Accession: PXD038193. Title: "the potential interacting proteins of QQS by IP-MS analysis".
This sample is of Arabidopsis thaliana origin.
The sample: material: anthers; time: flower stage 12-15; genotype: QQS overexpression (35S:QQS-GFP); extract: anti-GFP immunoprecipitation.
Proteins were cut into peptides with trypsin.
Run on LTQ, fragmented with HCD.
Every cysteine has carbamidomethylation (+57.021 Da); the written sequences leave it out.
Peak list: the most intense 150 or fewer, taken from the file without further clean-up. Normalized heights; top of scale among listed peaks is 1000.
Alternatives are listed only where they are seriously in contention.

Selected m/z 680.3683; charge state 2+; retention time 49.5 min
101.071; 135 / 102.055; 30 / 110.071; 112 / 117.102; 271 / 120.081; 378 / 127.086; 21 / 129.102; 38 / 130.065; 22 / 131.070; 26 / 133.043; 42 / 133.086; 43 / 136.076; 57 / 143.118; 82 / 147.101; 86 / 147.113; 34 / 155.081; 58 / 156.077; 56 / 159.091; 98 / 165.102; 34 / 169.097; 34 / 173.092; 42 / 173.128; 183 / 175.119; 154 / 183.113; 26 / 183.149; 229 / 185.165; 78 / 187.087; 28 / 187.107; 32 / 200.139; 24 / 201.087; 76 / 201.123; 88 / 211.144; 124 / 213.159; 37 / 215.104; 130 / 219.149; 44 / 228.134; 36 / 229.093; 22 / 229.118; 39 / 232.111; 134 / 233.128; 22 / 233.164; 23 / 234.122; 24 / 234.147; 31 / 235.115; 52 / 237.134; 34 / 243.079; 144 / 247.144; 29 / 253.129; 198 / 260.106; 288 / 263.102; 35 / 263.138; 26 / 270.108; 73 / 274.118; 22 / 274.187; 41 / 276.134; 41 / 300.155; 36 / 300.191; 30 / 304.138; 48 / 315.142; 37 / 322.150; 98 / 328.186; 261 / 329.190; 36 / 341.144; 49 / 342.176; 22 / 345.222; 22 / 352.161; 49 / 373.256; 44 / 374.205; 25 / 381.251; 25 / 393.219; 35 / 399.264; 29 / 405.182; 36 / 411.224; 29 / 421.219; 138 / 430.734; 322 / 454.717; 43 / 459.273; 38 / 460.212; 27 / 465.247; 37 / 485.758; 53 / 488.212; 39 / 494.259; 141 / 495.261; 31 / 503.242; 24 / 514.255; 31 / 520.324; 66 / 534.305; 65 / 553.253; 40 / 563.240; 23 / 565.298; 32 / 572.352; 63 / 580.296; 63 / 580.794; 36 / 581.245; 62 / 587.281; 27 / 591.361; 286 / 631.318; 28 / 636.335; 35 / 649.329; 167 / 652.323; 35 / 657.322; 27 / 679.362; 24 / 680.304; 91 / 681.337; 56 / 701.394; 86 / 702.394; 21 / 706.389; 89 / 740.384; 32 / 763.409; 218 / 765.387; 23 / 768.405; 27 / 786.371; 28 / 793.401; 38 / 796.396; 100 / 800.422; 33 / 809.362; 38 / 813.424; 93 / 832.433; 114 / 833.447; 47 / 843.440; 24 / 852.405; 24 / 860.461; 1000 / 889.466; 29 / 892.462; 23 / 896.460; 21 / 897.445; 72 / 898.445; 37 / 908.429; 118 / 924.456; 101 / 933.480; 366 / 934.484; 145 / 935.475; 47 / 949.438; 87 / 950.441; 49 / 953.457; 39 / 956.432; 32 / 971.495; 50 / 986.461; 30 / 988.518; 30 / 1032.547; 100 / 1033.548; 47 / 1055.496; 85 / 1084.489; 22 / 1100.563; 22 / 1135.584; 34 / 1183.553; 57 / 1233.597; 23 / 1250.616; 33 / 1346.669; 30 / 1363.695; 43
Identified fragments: y1+ at 175.119 | y3+ at 345.222 | y5+ at 572.352 | y6+ at 701.394 | y7+ at 832.433 | y8+ at 933.480 | y9+ at 1032.547 | b2+ at 215.104 | b3+ at 328.186 | a2+ at 187.107 | a3+ at 300.191 | immonium E at 102.055 | b3+ isotope at 329.190 | y6+ isotope at 702.394 | y8+ isotope at 934.484 | y9+ isotope at 1033.548
Leading candidate: VDLVTMEINGLR
Estimated probability: 0.90
Modifications: none
Molecular formula: C58H102N16O19S
Calculated mass: 1358.7228 Da
Precursor error: -0.5 ppm
Cleavages seen: 8 of 11
Observed mass: 1358.722 Da
Likely also present: AEVVNNLVFVTSEAAPYSK (3+, m/z 680.02): y1+ at 147.113 | b2+ at 201.087 | b3+ at 300.155 | y4+ at 494.259 | y5+ at 565.298 | y6+ at 636.335 | y8+ at 852.405 | y9+ at 953.457